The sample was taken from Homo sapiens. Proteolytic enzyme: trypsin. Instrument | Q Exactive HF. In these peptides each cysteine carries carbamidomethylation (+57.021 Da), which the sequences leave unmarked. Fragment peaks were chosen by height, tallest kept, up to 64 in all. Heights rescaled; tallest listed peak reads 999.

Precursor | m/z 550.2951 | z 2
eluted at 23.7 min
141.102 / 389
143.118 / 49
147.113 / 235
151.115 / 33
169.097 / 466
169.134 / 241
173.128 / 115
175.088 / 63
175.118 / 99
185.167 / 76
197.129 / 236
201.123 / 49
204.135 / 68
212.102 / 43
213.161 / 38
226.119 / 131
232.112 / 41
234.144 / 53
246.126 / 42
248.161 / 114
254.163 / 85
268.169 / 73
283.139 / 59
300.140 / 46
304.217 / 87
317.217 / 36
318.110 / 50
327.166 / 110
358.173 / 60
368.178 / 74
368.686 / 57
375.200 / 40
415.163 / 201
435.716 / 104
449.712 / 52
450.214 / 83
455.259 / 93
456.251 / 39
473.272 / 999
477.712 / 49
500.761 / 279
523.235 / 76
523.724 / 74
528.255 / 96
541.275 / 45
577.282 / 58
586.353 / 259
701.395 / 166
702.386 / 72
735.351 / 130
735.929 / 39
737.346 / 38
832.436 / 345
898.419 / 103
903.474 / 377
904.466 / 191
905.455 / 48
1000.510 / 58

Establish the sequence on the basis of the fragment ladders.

The precursor m/z of 550.2951 at charge 2+ translates to a neutral mass of 1098.576 Da.

Start at 19.018 (water plus a proton) and follow the y series from the C-terminus:
y1 147.113: +128.095 = K
y2 248.161: +101.048 = T
y4 473.272: +225.111 = possibly P + Q (order not shown)
y5 586.353: +113.081 = L/I
y6 701.395: +115.042 = D
y7 832.436: +131.041 = M
y8 903.474: +71.038 = A
y9 1000.510: +97.036 = P
Whole peptide (MH+) minus the last y ion: 99.07 = V

From the N-terminus, the b series, with one proton (1.007) as its origin:
b2 197.129: +196.122 = possibly P + V (order not shown)
b3 268.169: +71.040 = A

What the steps support is VPAMDL[225.111]TK; they leave the rest open. Each L may be isoleucine.

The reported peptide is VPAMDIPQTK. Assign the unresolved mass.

225.111 Da is PQ, whose residues add up to 225.111.
Its calculated mass is 1098.574 Da, and the precursor gives 1098.576.

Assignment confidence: very high
Peak assignments: 141.102 (int(PA-CO)) | 147.113 (y1) | 169.097 (int(PA)) | 169.134 (a2) | 197.129 (b2) | 226.119 (int(PQ)) | 248.161 (y2) | 268.169 (b3) | 300.140 (int(PAM)) | 318.110 (int(AMD)) | 327.166 (int(PQT)) | 415.163 (int(PAMD)) | 455.259 (y4-H2O) | 456.251 (y4-NH3) | 473.272 (y4) | 500.761 (y9^2) | 586.353 (y5) | 701.395 (y6) | 832.436 (y7) | 903.474 (y8) | 1000.510 (y9)